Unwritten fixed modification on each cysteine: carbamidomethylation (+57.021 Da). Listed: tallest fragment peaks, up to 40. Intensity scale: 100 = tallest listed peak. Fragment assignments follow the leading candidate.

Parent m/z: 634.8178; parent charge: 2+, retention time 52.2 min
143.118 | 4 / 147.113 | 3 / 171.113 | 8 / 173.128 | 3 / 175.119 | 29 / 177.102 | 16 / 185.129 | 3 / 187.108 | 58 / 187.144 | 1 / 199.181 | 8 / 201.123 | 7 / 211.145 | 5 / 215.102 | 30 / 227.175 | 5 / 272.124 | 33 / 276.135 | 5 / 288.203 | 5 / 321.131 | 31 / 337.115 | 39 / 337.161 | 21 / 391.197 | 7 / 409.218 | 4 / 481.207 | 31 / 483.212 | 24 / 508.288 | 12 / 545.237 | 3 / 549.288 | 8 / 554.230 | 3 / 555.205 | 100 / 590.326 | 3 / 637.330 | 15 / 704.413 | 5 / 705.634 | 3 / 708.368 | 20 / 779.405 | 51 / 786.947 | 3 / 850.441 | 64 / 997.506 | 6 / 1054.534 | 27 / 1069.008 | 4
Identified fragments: y8 (850.44); a2 (187.11); y7 (779.41); b3 (272.12); b2 (215.10); y1 (175.12); y10 (1054.53); y6 (708.37); y5 (637.33); y4 (508.29); y9 (997.51); internal GFA (276.14); y3 (409.22)
Suggested sequence: DVGFAAAEVYAR
ID confidence: high, 99%
Next best: -
Modifications: none
Calculated mass: 1267.6197 Da
Mass error: +1.1 ppm
Measured neutral mass: 1267.621 Da
Order not shown by the fragments: D1-V2, Y10-A11

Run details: The sample: extract: SP3 protein extraction, tryptic peptides. Enzymatic digestion was performed using trypsin. The peptides were measured on Q Exactive.